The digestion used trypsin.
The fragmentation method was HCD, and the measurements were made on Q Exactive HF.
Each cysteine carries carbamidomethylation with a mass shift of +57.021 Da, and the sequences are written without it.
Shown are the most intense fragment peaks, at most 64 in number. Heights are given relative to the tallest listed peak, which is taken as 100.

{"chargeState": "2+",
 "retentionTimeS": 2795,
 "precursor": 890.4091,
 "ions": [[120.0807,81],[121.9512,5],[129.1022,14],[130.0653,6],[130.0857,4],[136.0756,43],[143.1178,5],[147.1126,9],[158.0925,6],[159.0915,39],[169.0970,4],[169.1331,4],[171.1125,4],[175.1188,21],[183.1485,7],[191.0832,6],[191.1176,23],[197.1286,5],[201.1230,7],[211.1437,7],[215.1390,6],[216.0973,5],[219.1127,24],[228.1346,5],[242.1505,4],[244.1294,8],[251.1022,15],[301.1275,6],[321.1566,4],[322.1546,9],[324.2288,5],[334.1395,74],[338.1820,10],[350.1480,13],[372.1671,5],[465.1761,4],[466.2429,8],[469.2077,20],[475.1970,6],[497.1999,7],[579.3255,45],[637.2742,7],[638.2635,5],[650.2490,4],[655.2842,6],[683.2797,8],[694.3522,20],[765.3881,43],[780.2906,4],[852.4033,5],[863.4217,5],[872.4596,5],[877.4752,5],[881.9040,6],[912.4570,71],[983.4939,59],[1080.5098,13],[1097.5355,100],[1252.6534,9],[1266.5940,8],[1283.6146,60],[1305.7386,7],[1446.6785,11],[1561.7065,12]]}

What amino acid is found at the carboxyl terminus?
Arginine, symbol R.

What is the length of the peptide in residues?
The peptide has 14 residues.

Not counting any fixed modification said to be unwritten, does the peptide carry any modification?
None.

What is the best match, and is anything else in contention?
FADYWNAFADLQYR - 99%

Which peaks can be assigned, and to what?
y1 +R 175.1188
y2 +Y 338.1820
y3 +Q 466.2429
y4 +L 579.3255
y5 +D 694.3522
y6 +A 765.3881
y7 +F 912.4570
y8 +A 983.4939
y9 +N 1097.5355
y10 +W 1283.6146
y11 +Y 1446.6785
y12 +D 1561.7065
b2 +FA 219.1127
b3 +D 334.1395
b4 +Y 497.1999
b5 +W 683.2797
y1-NH3 158.0925
y2-NH3 321.1566
y9-NH3 1080.5098
y10-NH3 1266.5940
b6-NH3 780.2906
a2 191.1176
a4 469.2077
a5 655.2842
parent-NH3(2+) 881.9040
internal LQ 242.1505
internal WN 301.1275
internal YW-CO 322.1546
internal YW 350.1480
internal WNA 372.1671
internal DYW 465.1761
imm F 120.0807
imm Y 136.0756
imm W 159.0915

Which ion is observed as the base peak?
Ion y9 is the peak at m/z 1097.5355: the last 9 residues (NAFADLQYR), charge 1+.

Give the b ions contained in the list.
b2, b3, b4 and b5.

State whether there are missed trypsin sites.
No missed sites.